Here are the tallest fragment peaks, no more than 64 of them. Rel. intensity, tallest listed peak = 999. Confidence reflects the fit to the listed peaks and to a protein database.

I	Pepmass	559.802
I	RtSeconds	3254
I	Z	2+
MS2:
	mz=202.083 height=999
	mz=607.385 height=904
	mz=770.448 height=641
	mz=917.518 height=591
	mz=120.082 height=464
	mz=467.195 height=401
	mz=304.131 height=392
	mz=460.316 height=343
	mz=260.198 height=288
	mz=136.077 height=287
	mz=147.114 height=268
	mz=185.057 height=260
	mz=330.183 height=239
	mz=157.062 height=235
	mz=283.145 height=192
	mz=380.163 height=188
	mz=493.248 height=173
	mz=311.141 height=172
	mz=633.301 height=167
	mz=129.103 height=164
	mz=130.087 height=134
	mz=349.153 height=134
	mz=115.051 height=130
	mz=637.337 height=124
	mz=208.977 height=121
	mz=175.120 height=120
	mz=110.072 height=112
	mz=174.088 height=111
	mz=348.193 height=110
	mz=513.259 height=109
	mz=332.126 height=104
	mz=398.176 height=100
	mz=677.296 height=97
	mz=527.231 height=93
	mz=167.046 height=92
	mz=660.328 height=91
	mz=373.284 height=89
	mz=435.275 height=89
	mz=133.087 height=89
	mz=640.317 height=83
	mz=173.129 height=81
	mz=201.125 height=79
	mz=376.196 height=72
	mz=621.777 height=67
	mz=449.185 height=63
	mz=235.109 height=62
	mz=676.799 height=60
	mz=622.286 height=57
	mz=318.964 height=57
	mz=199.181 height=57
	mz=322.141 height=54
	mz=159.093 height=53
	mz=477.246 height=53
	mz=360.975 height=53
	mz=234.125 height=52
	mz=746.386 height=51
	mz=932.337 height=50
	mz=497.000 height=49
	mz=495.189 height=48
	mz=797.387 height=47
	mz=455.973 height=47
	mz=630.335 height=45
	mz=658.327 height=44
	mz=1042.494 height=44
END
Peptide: SNFYFSIIK
Chance of being right: 99%
Could also be: none in contention
Mods: none | Chemical formula: C55H79N11O14 | Share of listed intensity explained: 65% | Protein match: Isoleucine--tRNA ligase, mitochondrial (IARS2, Q9NSE4) | Organism: Homo sapiens | Precursor neutral mass: 1117.589 Da
Ion assignments:
120.082	imm. F
129.103	y1-H2O
130.087	y1-NH3
136.077	imm. Y
147.114	y1
173.129	internal SI-CO
174.088	a2
185.057	b2-NH3
201.125	internal SI
202.083	b2
235.109	internal FS
260.198	y2
283.145	internal FY-CO
311.141	internal FY
330.183	internal FSI-H2O
332.126	b3-NH3
348.193	internal FSI
349.153	b3
373.284	y3
380.163	internal YFS-H2O
398.176	internal YFS
460.316	y4
495.189	b4-NH3
607.385	y5
770.448	y6
917.518	y7

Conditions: The sample was sourced from Homo sapiens. Fragmentation by HCD.